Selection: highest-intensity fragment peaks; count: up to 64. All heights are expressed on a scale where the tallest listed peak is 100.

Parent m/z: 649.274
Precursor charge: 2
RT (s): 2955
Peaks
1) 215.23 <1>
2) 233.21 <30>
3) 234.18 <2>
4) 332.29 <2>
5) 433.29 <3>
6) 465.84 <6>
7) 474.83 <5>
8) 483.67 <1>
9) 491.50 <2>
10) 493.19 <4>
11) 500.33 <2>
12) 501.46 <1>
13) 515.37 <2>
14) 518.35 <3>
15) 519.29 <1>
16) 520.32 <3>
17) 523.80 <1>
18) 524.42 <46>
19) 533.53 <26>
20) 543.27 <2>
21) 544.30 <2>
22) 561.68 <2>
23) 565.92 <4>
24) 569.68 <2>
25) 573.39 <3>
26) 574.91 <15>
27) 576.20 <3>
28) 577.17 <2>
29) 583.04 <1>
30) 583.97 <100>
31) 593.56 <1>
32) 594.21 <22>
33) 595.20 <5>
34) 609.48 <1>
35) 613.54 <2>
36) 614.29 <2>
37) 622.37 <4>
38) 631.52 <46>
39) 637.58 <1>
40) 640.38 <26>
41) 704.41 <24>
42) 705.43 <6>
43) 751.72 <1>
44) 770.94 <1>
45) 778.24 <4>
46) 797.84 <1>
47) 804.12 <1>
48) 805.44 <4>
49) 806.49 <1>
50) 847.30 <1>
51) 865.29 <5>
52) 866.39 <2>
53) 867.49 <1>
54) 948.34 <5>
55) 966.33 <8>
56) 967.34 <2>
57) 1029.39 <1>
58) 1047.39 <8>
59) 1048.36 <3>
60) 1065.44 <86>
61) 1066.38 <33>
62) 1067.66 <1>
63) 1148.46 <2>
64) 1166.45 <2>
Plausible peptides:
#1 C[Carbamidomethyl]C[Carbamidomethyl]GDTPSSTVTL, 99%
PTMs: carbamidomethylation on C1 and carbamidomethylation on C2; Chemical formula: C50H84N14O22S2; Intensity explained: 49%; Bond coverage: 7 of 11; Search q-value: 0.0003; Measured neutral mass: 1296.533 Da; Order not fixed by the main ion series: C1-D4, P6-S7
Ions assigned:
| m/z | ion |
|---|---|
| 1065.44 | b10 |
| 1066.38 | b10 13C |
| 233.21 | y2 |
| 640.38 | precursor-H2O++ |
| 704.41 | y7 |
| 594.21 | b5 |
| 1047.39 | b10-H2O |
| 966.33 | b9 |
| 705.43 | y7 13C |
| 948.34 | b9-H2O |
| 865.29 | b8 |
| 595.20 | b5 13C |
| 493.19 | b4 |
| 778.24 | b7 |
| 805.44 | y8 |
| 520.32 | y5 |
| 576.20 | b5-H2O |
| 1048.36 | b10-H2O 13C |
| 433.29 | y4 |
| 332.29 | y3 |
| 967.34 | b9 13C |
| 866.39 | b8 13C |
| 1166.45 | b11 |
| 806.49 | y8 13C |

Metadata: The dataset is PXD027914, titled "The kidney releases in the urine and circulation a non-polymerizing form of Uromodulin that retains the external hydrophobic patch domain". Organism: Homo sapiens. Recorded for this sample: method: Orbitrap Fusion Lumos, chymotrypsin digest, CID. Protein cleavage by chymotrypsin. Fragmentation technique: CID. Fragment masses are of low resolution, good to about 0.5 m/z.